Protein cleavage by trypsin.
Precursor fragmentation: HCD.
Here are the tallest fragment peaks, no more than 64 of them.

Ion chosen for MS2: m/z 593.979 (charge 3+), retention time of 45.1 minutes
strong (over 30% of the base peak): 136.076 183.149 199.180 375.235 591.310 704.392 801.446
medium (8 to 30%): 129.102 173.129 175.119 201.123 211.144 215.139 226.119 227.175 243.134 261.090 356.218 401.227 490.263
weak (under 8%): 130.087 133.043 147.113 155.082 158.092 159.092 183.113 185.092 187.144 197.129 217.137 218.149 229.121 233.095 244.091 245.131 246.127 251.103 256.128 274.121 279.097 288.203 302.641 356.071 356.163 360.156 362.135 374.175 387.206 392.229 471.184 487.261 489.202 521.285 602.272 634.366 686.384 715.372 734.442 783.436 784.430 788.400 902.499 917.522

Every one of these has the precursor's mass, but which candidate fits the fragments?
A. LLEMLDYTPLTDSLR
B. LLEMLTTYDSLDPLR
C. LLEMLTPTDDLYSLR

Result: A, LLEMLDYTPLTDSLR. Matching the b and y ions to the spectrum gives 13 for A, 5 for B and 6 for C.

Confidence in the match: near certain, 99%
Assignments: y1 +R (175.119) | y2 +L (288.203) | y3 +S (375.235) | y4 +D (490.263) | y5 +T (591.310) | y6 +L (704.392) | y7 +P (801.446) | y7^2 (401.227) | y8 +T (902.499) | b2 +LL (227.175) | b3 +E (356.218) | b4 +M (487.261) | b6 +LD (715.372) | y1-NH3 (158.092) | y6-H2O (686.384) | y7-H2O (783.436) | a2 (199.180) | int(SL-CO) (173.129) | int(SL-H2O) (183.113) | int(PL-CO) (183.149) | int(LT-CO) (187.144) | int(LT-H2O) (197.129) | int(SL) (201.123) | int(PL) (211.144) | int(LT) (215.139) | int(ML-CO) (217.137) | int(EM-CO) (233.095) | int(LE) (243.134) | int(ML) (245.131) | int(DY-CO) (251.103) | int(EM) (261.090) | int(DY) (279.097) | int(LEM-H2O) (356.163) | int(MLD) (360.156) | int(LEM) (374.175) | int(EMLD) (489.202) | imm(Y) (136.076)